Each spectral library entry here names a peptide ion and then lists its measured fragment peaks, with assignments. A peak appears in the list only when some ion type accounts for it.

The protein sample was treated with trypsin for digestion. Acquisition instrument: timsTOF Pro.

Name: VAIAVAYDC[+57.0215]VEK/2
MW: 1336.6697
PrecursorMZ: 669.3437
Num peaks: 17
256.164 2 int(AIA)
284.193 12 b3
327.236 4 a4
355.232 18 b4
375.221 4 y3
426.309 6 a5
439.125 2 int(YDC[+57.0215])
454.299 5 b5
510.164 5 int(AYDC[+57.0215])
518.224 11 y4-NH3
535.254 16 y4
650.279 20 y5
813.340 46 y6
884.378 100 y7
983.445 48 y8
1054.487 64 y9
1167.567 15 y10
Reliability: 99%

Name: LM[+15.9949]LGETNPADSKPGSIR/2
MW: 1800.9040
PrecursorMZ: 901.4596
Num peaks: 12
529.308 4 y5
714.851 2 y14++
744.436 4 y7
775.367 2 b7
869.455 7 precursor-CH4SO++
1027.549 6 y10
1058.473 2 b10
1141.594 1 y11
1242.641 1 y12
1541.789 4 y15
1688.823 3 y16
1801.907 100 precursor
Reliability: 99%

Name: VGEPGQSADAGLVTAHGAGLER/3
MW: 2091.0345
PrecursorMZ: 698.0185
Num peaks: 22
266.124 1 int(AHG)
283.138 2 int(PGQ)
405.713 2 y8++
474.267 3 y4
545.305 3 y5
556.235 2 int(PGQSAD)
602.324 6 y6
626.343 4 y13++
719.375 7 y15++
739.386 21 y7
810.420 8 y8
911.471 21 y9
969.428 2 b11
1010.534 7 y10
1180.644 9 y12
1366.704 21 y14
1437.747 17 y15
1524.775 24 y16
1709.855 14 y18
1788.886 6 b20
1789.882 17 y19-NH3
1806.907 100 y19
Reliability: 99%